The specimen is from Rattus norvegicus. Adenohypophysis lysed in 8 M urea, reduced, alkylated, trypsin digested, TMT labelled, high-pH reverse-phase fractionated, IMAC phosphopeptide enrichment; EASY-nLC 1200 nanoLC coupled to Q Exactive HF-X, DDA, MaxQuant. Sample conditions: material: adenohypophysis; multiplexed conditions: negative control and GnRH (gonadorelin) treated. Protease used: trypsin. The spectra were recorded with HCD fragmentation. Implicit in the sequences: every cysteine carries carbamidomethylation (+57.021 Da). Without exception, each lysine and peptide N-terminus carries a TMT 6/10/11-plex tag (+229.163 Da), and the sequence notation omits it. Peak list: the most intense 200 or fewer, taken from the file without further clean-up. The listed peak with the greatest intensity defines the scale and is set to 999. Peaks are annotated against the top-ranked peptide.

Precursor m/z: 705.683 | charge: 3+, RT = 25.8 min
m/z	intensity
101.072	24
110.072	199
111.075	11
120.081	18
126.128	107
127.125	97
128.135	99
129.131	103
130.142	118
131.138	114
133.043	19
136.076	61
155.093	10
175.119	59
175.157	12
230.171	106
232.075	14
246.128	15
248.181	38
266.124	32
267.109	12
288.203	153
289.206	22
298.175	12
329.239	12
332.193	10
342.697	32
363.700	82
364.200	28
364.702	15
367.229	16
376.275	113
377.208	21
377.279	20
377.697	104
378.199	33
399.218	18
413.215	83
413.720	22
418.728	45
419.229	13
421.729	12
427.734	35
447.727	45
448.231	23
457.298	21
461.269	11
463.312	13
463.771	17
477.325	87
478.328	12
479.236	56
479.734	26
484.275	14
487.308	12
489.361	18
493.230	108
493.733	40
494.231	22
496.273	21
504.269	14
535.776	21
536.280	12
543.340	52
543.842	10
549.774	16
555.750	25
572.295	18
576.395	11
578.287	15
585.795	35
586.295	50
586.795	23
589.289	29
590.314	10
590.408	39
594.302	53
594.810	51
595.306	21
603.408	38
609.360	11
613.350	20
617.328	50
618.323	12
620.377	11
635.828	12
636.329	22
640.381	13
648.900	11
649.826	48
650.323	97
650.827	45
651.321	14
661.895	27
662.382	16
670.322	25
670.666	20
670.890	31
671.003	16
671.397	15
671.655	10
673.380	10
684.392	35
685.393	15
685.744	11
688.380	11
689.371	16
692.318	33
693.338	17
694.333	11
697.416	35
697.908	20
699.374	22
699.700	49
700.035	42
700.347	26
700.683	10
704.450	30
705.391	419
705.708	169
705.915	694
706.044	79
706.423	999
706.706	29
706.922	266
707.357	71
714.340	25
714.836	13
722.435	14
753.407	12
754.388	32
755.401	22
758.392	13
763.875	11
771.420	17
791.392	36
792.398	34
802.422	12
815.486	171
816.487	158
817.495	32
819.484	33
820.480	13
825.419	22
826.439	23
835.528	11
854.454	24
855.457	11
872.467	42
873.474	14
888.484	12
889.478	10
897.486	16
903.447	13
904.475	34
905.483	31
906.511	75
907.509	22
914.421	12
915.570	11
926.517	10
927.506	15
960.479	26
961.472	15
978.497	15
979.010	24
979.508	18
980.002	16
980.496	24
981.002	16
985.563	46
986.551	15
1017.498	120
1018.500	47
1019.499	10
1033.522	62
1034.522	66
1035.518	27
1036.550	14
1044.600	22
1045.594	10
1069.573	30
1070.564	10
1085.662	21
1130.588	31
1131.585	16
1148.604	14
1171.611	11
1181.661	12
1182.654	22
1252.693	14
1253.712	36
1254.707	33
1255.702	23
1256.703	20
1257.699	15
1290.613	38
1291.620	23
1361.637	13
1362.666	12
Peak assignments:
175.12 y1 +R
288.20 y2 +I
589.29 y5 +GED
903.45 y8 +TNV
960.48 y9 +G
1017.50 y10 +G
1130.59 y11 +I
1290.61 y12 +C
1361.64 y13 +A
329.24 b1 +V
457.30 b2 +Q
617.33 b3 +C
754.39 b4 +H
377.70 b4²⁺
825.42 b5 +A
413.22 b5²⁺
493.23 b6²⁺ +C
549.77 b7²⁺ +I
578.29 b8²⁺ +G
714.34 b11²⁺ +GTN
763.88 b12²⁺ +V
914.42 b15²⁺ +GED
101.07 imm Q
110.07 imm H
133.04 imm C(cam)
230.17 whole tag
126.13 tag reporter
127.13 tag reporter
128.14 tag reporter
129.13 tag reporter
130.14 tag reporter
131.14 tag reporter
111.08 imm H 13C
289.21 y2 13C
378.20 b4²⁺ 13C
413.72 b5²⁺ 13C
493.73 b6²⁺ 13C
494.23 b6²⁺ 13C2
714.84 b11²⁺ 13C
1018.50 y10 13C
1019.50 y10 13C2
1131.59 y11 13C
1291.62 y12 13C
Best candidate: VQCHACIGGTNVGEDIR
Assignment confidence: 0.99
Close rivals: n/a
Elemental formula: C83[13C]4H144N27[15N]O29S2 | Matched intensity: 25% | Bonds covered: 13 of 16 | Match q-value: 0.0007 | Protein match: Eukaryotic initiation factor 4A-III (Eif4a3, Q3B8Q2) | Peptide ends: one end was not made by the enzyme | Order not fixed by the main ion series: T10-N11, G13-D15